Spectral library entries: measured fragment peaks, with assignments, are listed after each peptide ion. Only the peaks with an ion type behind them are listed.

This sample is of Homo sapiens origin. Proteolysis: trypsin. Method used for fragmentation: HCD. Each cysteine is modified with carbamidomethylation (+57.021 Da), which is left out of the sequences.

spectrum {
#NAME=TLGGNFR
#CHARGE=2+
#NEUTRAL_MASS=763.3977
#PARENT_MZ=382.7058
(112.087, 0.02) = immonium R-NH3 / (115.050, 0.01) = internal GG / (120.081, 0.08) = immonium F
(143.118, 0.06) = internal LG-CO / (158.092, 0.04) = y1-NH3 / (171.113, 0.02) = internal LG
(175.119, 0.09) = y1 / (187.144, 1.00) = a2 / (215.139, 0.06) = b2
(229.093, 0.06) = internal GGN / (234.123, 0.02) = internal NF-CO / (262.118, 0.01) = internal NF
(305.160, 0.05) = y2-NH3 / (322.188, 0.02) = y2 / (376.160, 0.02) = internal GGNF
(419.202, 0.02) = y3-NH3 / (493.250, 0.06) = y4 / (533.248, 0.05) = y5-NH3
(550.273, 0.94) = y5 / (663.355, 0.07) = y6
}
Conf.: high, 99%

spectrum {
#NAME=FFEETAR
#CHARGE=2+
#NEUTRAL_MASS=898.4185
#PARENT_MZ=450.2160
(112.087, 0.02) = immonium R-NH3 / (120.081, 1.00) = immonium F / (158.091, 0.05) = y1-NH3
(175.119, 0.13) = y1 / (229.129, 0.03) = y2-NH3 / (246.157, 0.02) = y2
(259.093, 0.01) = internal EE / (267.149, 0.18) = a2 / (295.145, 0.03) = b2
(330.178, 0.02) = y3-NH3 / (347.203, 0.07) = y3 / (458.238, 0.02) = y4-H2O
(476.245, 0.14) = y4 / (587.282, 0.04) = y5-H2O / (605.289, 0.33) = y5
(752.356, 0.18) = y6
}
Conf.: high, 99%

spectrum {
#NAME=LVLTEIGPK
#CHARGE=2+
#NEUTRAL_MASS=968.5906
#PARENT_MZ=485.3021
(129.102, 0.69) = y1-H2O / (130.087, 0.26) = y1-NH3 / (147.113, 0.49) = y1
(185.165, 1.00) = a2 / (213.160, 0.28) = b2 / (244.166, 0.24) = y2
(301.186, 0.50) = y3 / (414.272, 0.20) = y4 / (543.318, 0.12) = y5
(644.366, 0.31) = y6 / (757.447, 0.67) = y7 / (856.503, 0.10) = y8
}
Conf.: high, 99%